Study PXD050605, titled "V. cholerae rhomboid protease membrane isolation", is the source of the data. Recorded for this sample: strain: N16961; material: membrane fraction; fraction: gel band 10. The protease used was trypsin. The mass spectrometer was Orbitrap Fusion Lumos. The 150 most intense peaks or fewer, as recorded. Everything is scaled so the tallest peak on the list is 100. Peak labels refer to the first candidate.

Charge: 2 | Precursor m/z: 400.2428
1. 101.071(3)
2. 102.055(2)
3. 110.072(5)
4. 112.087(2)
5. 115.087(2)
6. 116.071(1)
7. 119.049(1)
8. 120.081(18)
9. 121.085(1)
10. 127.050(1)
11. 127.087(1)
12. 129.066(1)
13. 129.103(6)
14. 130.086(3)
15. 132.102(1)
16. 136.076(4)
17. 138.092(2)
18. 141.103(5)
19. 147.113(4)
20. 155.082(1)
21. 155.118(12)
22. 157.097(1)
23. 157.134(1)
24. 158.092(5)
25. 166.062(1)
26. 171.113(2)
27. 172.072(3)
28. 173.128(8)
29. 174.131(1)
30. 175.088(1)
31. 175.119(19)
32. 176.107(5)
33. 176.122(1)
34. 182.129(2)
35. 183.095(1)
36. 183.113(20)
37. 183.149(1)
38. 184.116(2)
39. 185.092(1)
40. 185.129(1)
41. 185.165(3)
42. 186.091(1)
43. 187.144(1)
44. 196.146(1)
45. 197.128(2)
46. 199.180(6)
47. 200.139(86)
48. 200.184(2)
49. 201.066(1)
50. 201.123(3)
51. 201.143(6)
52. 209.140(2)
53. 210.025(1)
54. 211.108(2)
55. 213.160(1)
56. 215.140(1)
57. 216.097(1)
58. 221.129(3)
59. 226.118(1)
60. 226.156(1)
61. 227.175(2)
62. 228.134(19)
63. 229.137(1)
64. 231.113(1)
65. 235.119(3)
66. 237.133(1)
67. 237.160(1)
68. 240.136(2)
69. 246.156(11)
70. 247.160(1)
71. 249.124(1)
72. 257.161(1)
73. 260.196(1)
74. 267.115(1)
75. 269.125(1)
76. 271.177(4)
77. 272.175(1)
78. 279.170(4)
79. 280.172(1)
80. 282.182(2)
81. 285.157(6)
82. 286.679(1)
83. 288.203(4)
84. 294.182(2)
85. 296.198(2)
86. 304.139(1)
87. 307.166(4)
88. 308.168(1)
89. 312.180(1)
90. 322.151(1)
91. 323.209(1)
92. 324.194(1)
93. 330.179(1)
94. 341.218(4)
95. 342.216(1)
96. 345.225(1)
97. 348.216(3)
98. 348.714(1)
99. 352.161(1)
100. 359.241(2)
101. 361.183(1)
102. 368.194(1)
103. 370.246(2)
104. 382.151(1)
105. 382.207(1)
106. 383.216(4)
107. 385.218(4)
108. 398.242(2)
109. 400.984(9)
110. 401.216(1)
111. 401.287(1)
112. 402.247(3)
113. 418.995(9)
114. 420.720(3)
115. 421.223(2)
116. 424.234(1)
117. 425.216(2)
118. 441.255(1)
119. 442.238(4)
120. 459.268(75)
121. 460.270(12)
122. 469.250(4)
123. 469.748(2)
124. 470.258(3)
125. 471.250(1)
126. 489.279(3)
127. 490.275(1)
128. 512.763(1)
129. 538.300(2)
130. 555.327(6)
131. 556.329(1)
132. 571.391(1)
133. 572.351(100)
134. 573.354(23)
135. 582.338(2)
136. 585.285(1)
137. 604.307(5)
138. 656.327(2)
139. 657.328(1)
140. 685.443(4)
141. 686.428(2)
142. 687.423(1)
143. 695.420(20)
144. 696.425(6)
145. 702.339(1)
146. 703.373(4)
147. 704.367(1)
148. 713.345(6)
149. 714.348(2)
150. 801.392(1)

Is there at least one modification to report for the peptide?
No modifications to list.

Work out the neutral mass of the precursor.
798.471 Da; that is (m/z − 1.00728) times 2.

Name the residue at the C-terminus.
Residue: arginine (R).

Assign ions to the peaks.
175.119	y1 +R
288.203	y2 +L
402.247	y3 +N
459.268	y4 +G
572.351	y5 +I
286.679	y5++
228.134	b2 +NL
341.218	b3 +I
398.242	b4 +G
158.092	y1-NH3
271.177	y2-NH3
385.218	y3-NH3
441.255	y4-H2O
442.238	y4-NH3
555.327	y5-NH3
211.108	b2-NH3
323.209	b3-H2O
324.194	b3-NH3
200.139	a2
370.246	a4
171.113	int IG
172.072	int GN
199.180	int LI-CO
227.175	int LI
285.157	int IGN
112.087	imm(R-NH3)
176.122	y1 iso1
200.184	int LI-CO iso1
229.137	b2 iso1
460.270	y4 iso1
556.329	y5-NH3 iso1
573.354	y5 iso1

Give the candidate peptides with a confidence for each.
#1 NLIGNLR	secure, 99%

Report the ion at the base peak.
Peak m/z 572.351 -> y5: the last 5 residues (IGNLR), charge 1+.

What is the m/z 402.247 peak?
That peak, m/z 402.247, is y3: the last 3 residues (NLR), charge 1+.

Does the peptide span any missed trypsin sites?
No missed cleavages.